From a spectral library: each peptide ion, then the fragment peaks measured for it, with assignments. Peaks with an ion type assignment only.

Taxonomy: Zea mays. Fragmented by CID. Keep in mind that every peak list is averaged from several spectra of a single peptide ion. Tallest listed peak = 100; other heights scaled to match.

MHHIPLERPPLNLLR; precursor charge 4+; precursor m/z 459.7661
269.102	40	b2
388.146	31	b3-H2O
406.159	89	b3
489.805	21	y8 2+
515.321	37	y4
519.243	25	b4
554.327	37	y9 2+
610.866	67	y10 2+
611.370	69	y10 2+ M+1
628.404	15	y5
650.882	17	y11-NH3 2+
659.395	100	y11 2+
715.934	15	y12 2+
716.433	18	y12 2+ M+1
725.455	15	y6
805.478	20	y7-NH3
822.510	77	y7
Estimated confidence: 99%

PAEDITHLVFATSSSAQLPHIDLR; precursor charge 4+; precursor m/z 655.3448
200.101	5	int. AQ
260.116	9	int. ATS
288.201	15	y2
375.718	5	y6 2+
382.677	14	b7 2+
403.234	6	y3
413.161	12	b4
432.254	5	y7 2+
439.218	34	b8 2+
451.260	8	int. THLV
488.753	7	b9 2+
526.244	5	b5
597.807	6	b11 2+
598.301	5	b11 2+ M+1
610.320	5	y11-NH3 2+
610.815	5	y11-NH3 2+ M+1
627.291	17	b6
636.329	6	y5-NH3
639.320	17	b12-H2O 2+
648.322	7	b12 2+
653.360	12	y5
682.838	6	b13-H2O 2+
703.854	7	y13-H2O 2+
712.860	9	y13 2+
733.386	6	y6-NH3
736.359	11	a7
746.342	11	b7-H2O
750.412	100	y6
764.350	40	b7
821.920	13	y15 2+
859.414	5	b8-H2O
863.498	12	y7
877.425	35	b8
976.509	11	b9
977.506	12	b9 M+1
991.540	10	y8
1108.558	7	b21 2+
1123.563	5	b10
1149.630	12	y10
1323.685	5	y12
1382.692	5	b13
Estimated confidence: 99%

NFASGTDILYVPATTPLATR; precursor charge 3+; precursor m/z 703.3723
234.120	5	a2
262.114	5	b2
333.150	6	b3
455.253	6	y9-H2O 2+
464.260	23	y9 2+
557.332	17	y5
658.377	9	y6
693.273	11	b7
759.425	19	y7
778.359	7	a8
788.347	8	b8-H2O
789.336	9	b8-NH3
806.354	19	b8
830.461	14	y8
901.428	6	b9-H2O
919.440	19	b9
927.513	100	y9
1026.577	7	y10
1082.507	7	b10
Estimated confidence: 99%